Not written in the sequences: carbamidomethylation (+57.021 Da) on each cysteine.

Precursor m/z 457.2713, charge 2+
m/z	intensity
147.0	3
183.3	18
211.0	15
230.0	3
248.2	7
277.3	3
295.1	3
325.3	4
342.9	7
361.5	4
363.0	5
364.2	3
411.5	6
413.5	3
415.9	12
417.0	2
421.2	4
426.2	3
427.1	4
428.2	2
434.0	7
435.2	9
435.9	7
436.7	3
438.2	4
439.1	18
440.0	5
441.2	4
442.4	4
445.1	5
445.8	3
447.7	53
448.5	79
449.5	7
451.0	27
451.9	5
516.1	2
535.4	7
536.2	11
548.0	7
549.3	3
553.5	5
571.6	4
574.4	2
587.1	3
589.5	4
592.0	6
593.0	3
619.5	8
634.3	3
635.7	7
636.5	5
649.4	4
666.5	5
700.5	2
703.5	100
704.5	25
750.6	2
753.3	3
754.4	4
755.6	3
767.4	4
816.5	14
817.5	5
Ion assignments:
147.0 → y1
248.2 → y2
589.5 → y5
703.5 → y6
816.5 → y7
211.0 → b2
325.3 → b3
666.5 → b6
767.4 → b7
535.4 → b5-H2O
536.2 → b5-NH3
649.4 → b6-NH3
183.3 → a2
448.5 → precursor-H2O++
704.5 → y6 13C
817.5 → y7 13C
Candidates, best first: {"PLNEVITK": "75%", "PLNEVTIK": "25%"}
More than one peptide fits the precursor and some of the fragments.
Measured neutral mass: 912.528 Da

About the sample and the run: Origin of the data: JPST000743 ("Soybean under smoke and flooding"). Recorded for this sample: organism: Glycine max. Digested with trypsin. For these measurements the instrument was LTQ Orbitrap. Fragment tolerance: 0.5 m/z.